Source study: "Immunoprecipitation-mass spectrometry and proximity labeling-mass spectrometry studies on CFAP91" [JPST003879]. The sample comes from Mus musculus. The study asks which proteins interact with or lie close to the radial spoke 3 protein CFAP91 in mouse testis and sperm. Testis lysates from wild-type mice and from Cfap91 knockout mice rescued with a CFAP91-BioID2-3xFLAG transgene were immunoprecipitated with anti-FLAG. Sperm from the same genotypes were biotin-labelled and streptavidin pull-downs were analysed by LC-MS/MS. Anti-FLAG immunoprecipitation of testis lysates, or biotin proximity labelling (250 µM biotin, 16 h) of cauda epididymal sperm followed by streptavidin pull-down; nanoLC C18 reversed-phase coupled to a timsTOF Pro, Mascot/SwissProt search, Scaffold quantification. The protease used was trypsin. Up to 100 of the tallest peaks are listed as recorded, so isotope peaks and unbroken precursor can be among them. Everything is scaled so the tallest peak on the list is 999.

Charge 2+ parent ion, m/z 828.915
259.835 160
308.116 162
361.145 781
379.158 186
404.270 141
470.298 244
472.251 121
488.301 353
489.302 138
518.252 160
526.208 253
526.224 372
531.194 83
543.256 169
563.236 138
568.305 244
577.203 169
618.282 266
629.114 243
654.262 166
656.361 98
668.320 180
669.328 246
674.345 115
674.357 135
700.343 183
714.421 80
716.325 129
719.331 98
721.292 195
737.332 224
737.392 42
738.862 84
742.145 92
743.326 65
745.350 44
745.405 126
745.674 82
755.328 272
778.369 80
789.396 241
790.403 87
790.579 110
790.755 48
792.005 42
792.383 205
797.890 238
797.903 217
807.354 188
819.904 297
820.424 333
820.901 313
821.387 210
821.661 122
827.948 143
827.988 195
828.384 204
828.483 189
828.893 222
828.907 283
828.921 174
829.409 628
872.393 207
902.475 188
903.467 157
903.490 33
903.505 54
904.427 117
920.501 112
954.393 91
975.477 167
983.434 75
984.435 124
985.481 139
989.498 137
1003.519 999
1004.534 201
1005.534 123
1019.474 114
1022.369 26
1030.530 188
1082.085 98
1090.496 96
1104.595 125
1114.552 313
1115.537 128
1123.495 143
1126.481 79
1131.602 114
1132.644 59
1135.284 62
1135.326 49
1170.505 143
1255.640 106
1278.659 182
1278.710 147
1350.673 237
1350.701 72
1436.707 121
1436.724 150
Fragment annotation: 1003.519 -> y_9; 361.145 -> b_3-H2O; 526.224 -> b_4; 488.301 -> y_4; 1114.552 -> y_10-NH3; 819.904 -> p-H2O²⁺; 828.907 -> p²⁺; 755.328 -> b_6; 470.298 -> y_4-H2O; 789.396 -> y_7; 737.332 -> b_6-H2O; 902.475 -> y_8; 379.158 -> b_3; 1278.659 -> y_11; 308.116 -> b_2; 1436.724 -> y_13; 489.302 -> y_4+i; 674.357 -> y_6; 1131.602 -> y_10; 656.361 -> y_6-H2O; 790.403 -> y_7+i; 983.434 -> b_8
Top hit: [+57.0215]-YSAFQTLDGEIDLK [90%]
Explained intensity: 34% | Bond coverage: 9 of 13 | Protein match: Intraflagellar transport protein 43 homolog (Ift43, Q9DA69) | Precursor neutral mass: 1655.815 Da